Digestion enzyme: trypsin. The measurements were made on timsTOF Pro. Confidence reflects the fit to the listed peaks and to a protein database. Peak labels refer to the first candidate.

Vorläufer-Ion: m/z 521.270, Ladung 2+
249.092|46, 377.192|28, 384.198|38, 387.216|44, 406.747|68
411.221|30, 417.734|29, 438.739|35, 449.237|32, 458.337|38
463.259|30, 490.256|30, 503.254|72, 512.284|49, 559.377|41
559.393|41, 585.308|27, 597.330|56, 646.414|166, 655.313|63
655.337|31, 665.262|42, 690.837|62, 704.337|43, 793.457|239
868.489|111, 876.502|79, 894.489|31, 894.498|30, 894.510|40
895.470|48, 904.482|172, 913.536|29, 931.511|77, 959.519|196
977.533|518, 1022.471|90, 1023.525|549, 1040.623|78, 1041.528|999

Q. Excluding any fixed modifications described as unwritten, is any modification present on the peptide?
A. Yes, the peptide has oxidation on M1 and oxidation on M3.

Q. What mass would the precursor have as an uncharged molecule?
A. A neutral mass of 1040.525 Da follows from (m/z − 1.00728) × 2.

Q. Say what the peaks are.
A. y4 (458.337), y5 (559.377), y6 (646.414), y7 (793.457), y8 (894.498), b2 (249.092), y8-H2O (876.502), y8-H2O++ (438.739), b6-H2O (665.262)

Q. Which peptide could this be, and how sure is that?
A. M(ox)TM(ox)STVVLK - near certain, 99%

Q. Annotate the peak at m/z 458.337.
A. The identity of the m/z 458.337 peak is y4: the last 4 residues (VVLK), charge 1+.

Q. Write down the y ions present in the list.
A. y4, y5, y6, y7 and y8.

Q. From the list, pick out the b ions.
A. b2.